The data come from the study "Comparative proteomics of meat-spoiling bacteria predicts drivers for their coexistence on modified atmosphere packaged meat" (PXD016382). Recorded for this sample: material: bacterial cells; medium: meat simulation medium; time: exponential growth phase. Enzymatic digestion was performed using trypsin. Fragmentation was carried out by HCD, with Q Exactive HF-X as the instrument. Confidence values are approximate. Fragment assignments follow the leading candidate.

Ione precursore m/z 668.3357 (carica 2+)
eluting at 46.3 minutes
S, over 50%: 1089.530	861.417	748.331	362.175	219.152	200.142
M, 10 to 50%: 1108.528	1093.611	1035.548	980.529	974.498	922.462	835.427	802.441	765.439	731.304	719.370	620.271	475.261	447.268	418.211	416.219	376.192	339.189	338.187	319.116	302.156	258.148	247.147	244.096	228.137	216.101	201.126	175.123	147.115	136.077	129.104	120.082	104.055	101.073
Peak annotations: 175.12 (y1 +R); 418.21 (y3 +EN); 620.27 (y5 +SD); 748.33 (y6 +Q); 861.42 (y7 +I); 974.50 (y8 +I); 1089.53 (y9 +D); 247.15 (b2 +VF); 362.18 (b3 +D); 475.26 (b4 +I); 731.30 (y6-NH3); 219.15 (a2); 447.27 (a4); 216.10 (QS internal); 244.10 (EN internal); 376.19 (FDI internal); 101.07 (immonium Q); 120.08 (immonium F)
Likeliest peptide: VFDIIQSDENR [90%]
PTMs: none
Formula: C57H90N16O21
Monoisotopic mass: 1334.6466 Da
Intensity explained: 57%
Protein: Aspartokinase (KII88_07855, A0AB35G1L3)
Observed mass: 1334.657 Da
Residues the ladder does not order: V1-F2, S7-D8, E9-N10
Probably co-isolated: LGMLSYETPTPK, 2+, precursor 668.85. Ions: 147.12 (y1); 302.16 (b3); 835.43 (y7); 922.46 (y8); 1035.55 (y9)